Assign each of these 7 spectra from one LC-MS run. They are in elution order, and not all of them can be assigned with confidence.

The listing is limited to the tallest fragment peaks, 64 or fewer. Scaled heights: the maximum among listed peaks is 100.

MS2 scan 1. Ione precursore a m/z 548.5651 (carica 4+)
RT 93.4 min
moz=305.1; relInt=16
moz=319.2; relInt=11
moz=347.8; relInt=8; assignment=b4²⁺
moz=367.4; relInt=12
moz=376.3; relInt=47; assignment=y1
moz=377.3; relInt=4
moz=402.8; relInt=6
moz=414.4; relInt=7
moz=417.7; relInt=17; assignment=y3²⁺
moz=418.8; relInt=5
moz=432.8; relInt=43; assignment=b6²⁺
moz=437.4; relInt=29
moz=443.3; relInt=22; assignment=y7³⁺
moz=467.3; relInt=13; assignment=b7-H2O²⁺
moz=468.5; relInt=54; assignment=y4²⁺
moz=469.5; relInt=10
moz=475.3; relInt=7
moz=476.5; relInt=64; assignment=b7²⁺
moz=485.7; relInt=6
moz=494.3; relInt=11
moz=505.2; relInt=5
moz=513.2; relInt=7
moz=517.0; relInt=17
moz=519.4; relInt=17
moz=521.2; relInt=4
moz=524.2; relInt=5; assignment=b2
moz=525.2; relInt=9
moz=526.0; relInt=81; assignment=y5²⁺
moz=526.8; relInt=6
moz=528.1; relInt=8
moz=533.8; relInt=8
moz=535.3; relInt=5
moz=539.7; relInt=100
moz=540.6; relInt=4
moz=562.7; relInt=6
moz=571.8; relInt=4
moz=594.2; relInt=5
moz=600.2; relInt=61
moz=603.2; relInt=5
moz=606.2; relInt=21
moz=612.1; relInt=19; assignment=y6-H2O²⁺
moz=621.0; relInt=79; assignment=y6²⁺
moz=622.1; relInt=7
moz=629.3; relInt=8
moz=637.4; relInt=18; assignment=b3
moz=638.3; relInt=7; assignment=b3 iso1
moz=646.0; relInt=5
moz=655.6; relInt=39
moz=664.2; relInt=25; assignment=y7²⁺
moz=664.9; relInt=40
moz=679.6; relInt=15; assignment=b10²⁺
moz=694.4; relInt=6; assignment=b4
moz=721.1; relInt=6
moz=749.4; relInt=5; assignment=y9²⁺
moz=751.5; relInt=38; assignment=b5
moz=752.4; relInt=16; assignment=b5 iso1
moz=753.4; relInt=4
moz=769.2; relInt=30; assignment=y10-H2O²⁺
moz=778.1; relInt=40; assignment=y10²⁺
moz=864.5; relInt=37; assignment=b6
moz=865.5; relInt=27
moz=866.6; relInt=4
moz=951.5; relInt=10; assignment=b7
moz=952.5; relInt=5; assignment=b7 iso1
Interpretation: [TMT6plex]-M[Oxidation]FIGGLSW[Trp->Kynurenin]DTTK[TMT6plex]K[TMT6plex] - 0.90
Theoretical neutral mass: 2190.2327 Da | Precursor mass error: -0.6 ppm | Cleavages seen: 10 of 12 | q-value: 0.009

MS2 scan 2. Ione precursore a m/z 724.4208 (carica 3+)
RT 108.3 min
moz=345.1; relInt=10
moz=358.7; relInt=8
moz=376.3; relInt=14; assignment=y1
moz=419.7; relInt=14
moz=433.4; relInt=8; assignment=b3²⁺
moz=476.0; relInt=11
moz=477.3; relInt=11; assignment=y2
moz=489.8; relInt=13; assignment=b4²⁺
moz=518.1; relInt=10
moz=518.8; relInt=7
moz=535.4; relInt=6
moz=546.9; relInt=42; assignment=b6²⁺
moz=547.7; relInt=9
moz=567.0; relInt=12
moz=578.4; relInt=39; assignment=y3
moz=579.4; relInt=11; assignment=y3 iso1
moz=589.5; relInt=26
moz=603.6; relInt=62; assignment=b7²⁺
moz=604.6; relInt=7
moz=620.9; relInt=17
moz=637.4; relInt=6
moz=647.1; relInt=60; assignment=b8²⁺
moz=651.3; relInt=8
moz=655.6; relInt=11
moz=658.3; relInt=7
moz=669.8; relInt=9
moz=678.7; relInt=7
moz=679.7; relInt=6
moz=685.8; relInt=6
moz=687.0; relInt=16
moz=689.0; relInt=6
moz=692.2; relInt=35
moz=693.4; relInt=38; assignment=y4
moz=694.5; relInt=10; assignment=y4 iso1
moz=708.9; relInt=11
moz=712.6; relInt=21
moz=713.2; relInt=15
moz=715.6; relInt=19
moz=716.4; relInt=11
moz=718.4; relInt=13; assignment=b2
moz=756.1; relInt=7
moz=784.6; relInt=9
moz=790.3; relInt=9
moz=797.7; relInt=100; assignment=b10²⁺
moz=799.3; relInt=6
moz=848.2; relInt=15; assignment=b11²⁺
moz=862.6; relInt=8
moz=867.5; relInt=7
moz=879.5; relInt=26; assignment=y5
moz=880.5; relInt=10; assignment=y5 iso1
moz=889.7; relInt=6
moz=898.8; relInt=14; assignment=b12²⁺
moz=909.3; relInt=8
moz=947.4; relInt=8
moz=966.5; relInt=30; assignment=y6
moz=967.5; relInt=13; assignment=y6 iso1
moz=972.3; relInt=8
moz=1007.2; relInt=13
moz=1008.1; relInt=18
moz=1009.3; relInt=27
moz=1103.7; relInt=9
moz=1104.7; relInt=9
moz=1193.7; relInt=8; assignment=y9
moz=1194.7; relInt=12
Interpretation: [TMT6plex]-K[TMT6plex]MFIGGLSWDTTK[TMT6plex] - 0.99
Theoretical neutral mass: 2170.2429 Da | Precursor mass error: -1.1 ppm | Cleavages seen: 10 of 12 | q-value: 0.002

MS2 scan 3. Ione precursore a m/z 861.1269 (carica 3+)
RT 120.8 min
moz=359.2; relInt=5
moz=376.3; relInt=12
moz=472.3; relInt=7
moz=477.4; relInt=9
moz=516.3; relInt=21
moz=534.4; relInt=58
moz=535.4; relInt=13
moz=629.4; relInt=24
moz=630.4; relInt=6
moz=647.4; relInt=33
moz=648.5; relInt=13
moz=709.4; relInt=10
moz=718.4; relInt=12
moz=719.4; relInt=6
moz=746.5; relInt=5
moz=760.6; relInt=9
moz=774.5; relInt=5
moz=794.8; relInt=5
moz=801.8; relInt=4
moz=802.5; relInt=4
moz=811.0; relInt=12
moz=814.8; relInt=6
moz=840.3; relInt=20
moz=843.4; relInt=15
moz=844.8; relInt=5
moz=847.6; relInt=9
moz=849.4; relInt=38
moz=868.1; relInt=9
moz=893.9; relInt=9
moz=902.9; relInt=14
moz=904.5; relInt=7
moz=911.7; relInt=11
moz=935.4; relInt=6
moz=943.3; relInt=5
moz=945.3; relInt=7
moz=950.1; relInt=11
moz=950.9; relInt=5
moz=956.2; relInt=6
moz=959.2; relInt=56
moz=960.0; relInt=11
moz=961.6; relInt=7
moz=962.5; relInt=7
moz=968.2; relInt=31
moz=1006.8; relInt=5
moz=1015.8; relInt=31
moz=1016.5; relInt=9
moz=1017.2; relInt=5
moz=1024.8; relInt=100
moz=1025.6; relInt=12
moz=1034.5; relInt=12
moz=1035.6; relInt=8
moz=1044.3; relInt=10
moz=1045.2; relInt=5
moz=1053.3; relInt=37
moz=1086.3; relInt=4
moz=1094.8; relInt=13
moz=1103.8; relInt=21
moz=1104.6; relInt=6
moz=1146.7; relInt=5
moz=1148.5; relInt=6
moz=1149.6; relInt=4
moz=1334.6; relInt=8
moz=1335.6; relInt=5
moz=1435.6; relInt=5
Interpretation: no peptide assigned

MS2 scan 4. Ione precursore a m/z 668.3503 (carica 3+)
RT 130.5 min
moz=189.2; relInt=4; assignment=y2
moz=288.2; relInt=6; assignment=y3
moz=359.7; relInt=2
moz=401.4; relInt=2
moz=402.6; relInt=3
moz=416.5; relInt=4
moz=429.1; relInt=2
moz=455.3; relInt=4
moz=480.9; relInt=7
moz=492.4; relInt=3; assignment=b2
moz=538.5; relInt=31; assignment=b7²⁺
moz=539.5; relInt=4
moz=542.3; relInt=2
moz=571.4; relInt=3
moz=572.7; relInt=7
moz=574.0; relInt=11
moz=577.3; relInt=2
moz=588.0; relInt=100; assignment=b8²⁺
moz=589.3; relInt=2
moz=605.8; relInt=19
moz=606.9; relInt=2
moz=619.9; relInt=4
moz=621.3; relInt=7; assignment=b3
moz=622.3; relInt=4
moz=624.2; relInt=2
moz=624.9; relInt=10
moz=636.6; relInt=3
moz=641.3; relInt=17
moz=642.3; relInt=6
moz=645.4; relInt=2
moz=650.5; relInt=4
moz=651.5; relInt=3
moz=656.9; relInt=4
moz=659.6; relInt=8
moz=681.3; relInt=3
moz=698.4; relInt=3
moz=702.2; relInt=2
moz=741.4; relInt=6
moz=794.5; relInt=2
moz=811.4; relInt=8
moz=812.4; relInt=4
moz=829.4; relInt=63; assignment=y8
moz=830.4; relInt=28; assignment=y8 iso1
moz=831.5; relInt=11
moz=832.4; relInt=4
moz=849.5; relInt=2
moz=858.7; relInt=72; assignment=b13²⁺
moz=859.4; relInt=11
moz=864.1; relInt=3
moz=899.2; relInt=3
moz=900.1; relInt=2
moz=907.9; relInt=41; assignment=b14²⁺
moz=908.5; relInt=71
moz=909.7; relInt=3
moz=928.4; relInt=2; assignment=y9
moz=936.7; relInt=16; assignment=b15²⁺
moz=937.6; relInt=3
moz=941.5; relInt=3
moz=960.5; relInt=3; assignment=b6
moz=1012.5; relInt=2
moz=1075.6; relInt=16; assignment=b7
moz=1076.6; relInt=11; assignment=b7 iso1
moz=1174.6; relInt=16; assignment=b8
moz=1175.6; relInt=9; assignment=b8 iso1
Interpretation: [TMT6plex]-YVEPIEDVPC[Carbamidomethyl]GNIVGL - 0.90
Theoretical neutral mass: 2002.0284 Da | Precursor mass error: +0.3 ppm | Cleavages seen: 8 of 15 | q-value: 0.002

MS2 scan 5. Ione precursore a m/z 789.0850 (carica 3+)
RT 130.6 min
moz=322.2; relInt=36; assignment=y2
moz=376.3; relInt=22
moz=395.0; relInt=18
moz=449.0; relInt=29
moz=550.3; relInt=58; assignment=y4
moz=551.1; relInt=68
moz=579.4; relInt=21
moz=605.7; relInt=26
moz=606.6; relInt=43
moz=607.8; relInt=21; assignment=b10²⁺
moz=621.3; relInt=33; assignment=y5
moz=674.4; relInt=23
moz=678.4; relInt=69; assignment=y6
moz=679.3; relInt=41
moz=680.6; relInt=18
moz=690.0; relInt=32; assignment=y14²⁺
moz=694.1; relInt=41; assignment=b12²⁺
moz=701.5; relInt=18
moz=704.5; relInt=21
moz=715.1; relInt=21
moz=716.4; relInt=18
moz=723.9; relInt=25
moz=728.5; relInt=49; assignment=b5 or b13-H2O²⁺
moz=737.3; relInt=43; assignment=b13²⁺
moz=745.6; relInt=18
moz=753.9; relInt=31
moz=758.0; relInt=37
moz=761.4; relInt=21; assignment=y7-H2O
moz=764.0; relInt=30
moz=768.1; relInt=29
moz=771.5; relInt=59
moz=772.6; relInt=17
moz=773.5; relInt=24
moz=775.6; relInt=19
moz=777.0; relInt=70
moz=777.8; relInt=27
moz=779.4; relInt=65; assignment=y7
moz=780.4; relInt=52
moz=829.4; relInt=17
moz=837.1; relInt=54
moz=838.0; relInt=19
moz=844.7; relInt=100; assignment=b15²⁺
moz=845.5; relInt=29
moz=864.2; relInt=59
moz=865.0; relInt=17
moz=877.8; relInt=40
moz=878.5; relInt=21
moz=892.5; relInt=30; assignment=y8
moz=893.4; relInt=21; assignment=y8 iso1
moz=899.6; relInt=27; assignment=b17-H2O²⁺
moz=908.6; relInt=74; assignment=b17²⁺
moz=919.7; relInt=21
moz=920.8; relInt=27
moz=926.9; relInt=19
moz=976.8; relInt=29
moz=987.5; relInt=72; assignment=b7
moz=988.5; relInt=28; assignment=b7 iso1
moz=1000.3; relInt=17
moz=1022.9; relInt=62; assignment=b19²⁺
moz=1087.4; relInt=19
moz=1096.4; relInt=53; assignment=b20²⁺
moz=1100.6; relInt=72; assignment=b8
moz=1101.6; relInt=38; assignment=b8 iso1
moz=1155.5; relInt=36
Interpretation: [TMT6plex]-GITNLC[Carbamidomethyl]VIGGDGSLTGAN[Deamidated]LFR - 0.70 / [TMT6plex]-GITNLC[Carbamidomethyl]VIGGDGSLTGAN[Deamidated]IFR - 0.15

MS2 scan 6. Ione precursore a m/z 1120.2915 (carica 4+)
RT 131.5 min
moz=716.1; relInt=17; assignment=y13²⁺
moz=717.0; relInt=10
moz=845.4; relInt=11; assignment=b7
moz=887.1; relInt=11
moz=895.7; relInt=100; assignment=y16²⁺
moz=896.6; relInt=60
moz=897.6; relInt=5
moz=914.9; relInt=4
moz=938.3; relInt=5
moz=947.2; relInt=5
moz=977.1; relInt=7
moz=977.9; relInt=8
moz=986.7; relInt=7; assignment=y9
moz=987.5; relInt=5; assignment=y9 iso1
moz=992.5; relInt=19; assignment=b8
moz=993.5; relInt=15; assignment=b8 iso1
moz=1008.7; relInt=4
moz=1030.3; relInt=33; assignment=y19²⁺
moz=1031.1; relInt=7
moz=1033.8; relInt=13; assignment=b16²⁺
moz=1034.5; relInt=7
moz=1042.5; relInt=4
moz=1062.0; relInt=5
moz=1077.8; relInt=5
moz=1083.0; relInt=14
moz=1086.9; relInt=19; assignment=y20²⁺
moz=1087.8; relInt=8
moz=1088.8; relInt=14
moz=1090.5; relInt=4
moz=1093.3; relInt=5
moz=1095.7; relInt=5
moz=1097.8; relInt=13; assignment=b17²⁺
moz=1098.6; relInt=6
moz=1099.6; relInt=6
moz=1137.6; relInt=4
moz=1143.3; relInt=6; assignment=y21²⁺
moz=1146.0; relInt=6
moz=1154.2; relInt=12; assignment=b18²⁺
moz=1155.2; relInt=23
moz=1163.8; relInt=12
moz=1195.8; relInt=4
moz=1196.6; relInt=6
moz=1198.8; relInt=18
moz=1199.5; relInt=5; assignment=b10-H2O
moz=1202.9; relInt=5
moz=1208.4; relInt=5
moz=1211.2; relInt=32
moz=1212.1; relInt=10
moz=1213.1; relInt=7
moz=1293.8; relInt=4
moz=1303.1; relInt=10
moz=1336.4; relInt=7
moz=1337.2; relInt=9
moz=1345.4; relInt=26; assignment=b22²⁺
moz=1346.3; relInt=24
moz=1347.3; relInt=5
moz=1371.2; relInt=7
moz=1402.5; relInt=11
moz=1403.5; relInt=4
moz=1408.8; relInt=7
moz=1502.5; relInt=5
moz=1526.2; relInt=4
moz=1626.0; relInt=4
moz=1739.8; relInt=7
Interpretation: [TMT6plex]-SNTGGQAFPQC[Carbamidomethyl]VFDHW[Trp->Kynurenin]QILPGDPFDNSSRPSQVVAETR - 0.35

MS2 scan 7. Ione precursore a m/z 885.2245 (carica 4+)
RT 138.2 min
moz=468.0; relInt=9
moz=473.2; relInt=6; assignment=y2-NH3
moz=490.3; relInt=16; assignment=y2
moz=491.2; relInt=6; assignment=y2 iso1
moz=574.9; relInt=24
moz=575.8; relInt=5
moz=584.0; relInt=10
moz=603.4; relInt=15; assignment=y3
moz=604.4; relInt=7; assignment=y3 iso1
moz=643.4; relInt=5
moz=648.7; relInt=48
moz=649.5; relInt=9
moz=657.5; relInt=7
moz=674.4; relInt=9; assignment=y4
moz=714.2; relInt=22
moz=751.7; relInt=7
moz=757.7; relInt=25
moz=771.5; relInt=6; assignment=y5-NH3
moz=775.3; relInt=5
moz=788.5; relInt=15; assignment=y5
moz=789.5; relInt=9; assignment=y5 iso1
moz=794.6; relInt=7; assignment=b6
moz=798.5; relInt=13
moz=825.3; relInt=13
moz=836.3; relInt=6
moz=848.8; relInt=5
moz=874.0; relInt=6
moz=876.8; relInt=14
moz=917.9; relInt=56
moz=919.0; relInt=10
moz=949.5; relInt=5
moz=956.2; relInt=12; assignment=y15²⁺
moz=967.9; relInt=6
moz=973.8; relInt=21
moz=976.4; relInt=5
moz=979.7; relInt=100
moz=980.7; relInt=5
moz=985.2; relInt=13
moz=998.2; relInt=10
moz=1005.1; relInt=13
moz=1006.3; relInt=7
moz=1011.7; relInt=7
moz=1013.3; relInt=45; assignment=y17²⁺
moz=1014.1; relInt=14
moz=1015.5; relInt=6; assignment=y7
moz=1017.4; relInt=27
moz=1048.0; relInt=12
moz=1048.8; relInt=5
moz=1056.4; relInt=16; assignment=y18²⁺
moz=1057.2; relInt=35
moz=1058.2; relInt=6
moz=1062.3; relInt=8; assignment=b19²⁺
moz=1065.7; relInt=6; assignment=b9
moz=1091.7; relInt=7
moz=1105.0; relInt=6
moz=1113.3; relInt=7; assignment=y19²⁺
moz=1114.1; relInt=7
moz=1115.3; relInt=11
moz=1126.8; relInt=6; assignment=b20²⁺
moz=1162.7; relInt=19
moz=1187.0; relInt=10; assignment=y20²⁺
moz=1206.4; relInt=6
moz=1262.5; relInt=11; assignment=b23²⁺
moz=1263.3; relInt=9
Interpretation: [TMT6plex]-TVPPAVTGITFLSGGQSEEEASINLNAINK[TMT6plex] plus a sodium ion in place of a proton (+21.982 Da), site not determined - 0.40

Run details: Organism(s): Homo sapiens. Sample conditions: fraction: 17. The protein sample was treated with trypsin for digestion. Instrument: Orbitrap Fusion Lumos, CID. MS2 resolution: low (0.5 m/z tolerance).